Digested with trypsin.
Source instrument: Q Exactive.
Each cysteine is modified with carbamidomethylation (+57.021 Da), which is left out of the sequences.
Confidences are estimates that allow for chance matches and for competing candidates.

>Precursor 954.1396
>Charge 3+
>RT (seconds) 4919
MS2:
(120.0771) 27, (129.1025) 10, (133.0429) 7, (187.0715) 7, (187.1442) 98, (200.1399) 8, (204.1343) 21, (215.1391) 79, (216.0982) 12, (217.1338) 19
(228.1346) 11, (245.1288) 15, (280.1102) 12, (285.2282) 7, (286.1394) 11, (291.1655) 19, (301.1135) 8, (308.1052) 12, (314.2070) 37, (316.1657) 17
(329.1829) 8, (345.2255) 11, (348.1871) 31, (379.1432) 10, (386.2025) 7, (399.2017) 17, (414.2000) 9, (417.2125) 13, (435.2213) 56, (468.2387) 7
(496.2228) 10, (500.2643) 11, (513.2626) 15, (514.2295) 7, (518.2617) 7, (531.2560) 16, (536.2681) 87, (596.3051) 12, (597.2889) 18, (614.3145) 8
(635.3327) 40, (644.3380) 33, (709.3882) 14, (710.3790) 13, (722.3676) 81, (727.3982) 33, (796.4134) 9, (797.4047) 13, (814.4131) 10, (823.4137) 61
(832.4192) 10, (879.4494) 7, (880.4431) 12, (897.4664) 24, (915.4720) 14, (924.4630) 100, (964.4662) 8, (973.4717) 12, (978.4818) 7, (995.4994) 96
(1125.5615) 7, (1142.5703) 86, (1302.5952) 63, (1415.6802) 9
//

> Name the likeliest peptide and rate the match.
1) TIVADNLSTPFATNLCFATTSVTSGSGK - almost certain, 99%

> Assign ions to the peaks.
129.1025 is y1-H2O; 133.0429 is imm. C(cam); 187.0715 is internal AD; 187.1442 is a2; 200.1399 is internal NL-CO; 204.1343 is y2; 215.1391 is b2; 216.0982 is internal TN; 217.1338 is internal PF-CO; 228.1346 is internal NL; 245.1288 is internal PF; 280.1102 is internal CF-CO; 286.1394 is internal VAD; 291.1655 is y3; 301.1135 is internal ADN; 308.1052 is internal CF; 314.2070 is b3; 316.1657 is internal PFA; 329.1829 is internal TNL; 348.1871 is y4; 379.1432 is internal CFA; 414.2000 is internal ADNL; 417.2125 is y5-H2O; 435.2213 is y5; 518.2617 is y6-H2O; 531.2560 is internal PFATN; 536.2681 is y6; 596.3051 is b6-H2O; 597.2889 is b6-NH3; 614.3145 is b6; 635.3327 is y7; 644.3380 is internal PFATNL; 709.3882 is b7-H2O; 710.3790 is b7-NH3; 722.3676 is y8; 727.3982 is b7; 796.4134 is b8-H2O; 797.4047 is b8-NH3; 823.4137 is y9; 897.4664 is b9-H2O; 915.4720 is b9; 924.4630 is y10; 964.4662 is y19-H2O++; 973.4717 is y19++; 978.4818 is y11-NH3; 995.4994 is y11; 1142.5703 is y12; 1302.5952 is y13; 1415.6802 is y14

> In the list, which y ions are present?
y2, y3, y4, y5, y6, y7, y8, y9, y10, y11, y12, y13, y14 and y19.

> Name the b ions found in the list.
b2, b3, b6, b7 and b9.

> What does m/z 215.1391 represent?
m/z 215.1391 corresponds to b2, i.e. the first 2 residues (TI), charge 1+.

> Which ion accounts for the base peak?
m/z 924.4630, ion y10, the last 10 residues (TTSVTSGSGK), charge 1+.